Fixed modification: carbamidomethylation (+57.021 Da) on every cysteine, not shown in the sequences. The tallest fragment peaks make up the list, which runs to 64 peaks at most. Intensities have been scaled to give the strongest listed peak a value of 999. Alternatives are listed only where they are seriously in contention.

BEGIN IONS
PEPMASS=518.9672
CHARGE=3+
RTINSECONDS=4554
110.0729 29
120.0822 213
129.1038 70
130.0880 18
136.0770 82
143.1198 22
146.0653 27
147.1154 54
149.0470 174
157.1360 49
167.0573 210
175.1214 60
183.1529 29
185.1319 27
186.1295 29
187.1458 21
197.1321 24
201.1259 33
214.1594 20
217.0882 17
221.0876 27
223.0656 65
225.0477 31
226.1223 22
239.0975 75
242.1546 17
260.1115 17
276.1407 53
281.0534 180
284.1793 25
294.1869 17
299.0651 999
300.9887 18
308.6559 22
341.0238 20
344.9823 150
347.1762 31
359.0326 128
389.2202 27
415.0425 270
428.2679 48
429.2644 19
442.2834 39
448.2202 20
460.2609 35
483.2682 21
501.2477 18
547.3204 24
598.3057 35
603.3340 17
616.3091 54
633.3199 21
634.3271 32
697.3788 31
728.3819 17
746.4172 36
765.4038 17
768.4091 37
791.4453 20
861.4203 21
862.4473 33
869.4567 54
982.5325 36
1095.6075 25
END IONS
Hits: {"IAFQILTAVDQAHK": "98%"}
Modified residues: none
Error: +14.9 ppm
Intensity explained: 19%
Cleavages seen: 10 of 13
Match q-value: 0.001
Species: Homo sapiens
Specificity: one end was not made by the enzyme
Ion assignments:
147.1154,y1
284.1793,y2
483.2682,y4
598.3057,y5
697.3788,y6
768.4091,y7
869.4567,y8
982.5325,y9
1095.6075,y10
185.1319,b2
460.2609,b4
129.1038,y1-18
130.0880,y1-17
603.3340,y11-18^2
157.1360,a2
110.0729,imm. H
120.0822,imm. F

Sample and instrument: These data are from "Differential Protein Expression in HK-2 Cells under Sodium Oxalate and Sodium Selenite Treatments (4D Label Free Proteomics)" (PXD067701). The material is from Homo sapiens. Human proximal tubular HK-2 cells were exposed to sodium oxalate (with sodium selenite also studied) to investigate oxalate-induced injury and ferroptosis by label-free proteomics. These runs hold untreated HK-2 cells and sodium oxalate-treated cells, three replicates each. Experimental condition: strain: HK-2; material: cells; treatment: sodium oxalate. Protease used: trypsin. Fragmentation by HCD; spectra measured on Q Exactive.